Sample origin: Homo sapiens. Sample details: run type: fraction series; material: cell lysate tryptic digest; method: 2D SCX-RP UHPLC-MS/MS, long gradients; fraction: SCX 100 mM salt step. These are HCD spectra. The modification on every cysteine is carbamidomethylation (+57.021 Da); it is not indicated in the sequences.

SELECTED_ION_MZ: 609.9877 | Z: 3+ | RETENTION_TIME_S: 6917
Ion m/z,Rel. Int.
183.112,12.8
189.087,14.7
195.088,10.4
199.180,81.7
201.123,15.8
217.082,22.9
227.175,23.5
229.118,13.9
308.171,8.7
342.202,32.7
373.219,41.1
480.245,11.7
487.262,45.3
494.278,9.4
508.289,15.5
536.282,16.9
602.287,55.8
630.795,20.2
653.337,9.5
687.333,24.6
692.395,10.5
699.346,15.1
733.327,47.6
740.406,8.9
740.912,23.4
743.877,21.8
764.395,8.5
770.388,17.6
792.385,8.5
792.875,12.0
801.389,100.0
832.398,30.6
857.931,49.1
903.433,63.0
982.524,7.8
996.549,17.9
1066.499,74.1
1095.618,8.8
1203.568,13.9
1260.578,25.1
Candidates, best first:
1. ILDLLGHYAVMN(deam)NPTR 0.98
Precursor error: +3.5 ppm | Intensity explained: 79% | Cleavages seen: 12 of 15
Fragment assignments: 373.219 is y3, 487.262 is y4, 602.287 is y5, 733.327 is y6, 832.398 is y7, 903.433 is y8, 1066.499 is y9, 1260.578 is y11, 630.795 is y11^2, 687.333 is y12^2, 743.877 is y13^2, 801.389 is y14^2, 857.931 is y15^2, 227.175 is b2, 342.202 is b3, 996.549 is b9, 1095.618 is b10, 792.385 is y14-H2O^2, 792.875 is y14-NH3^2, 199.180 is a2, 195.088 is int(GH), 201.123 is int(LD-CO), 229.118 is int(LD), 308.171 is int(LGH)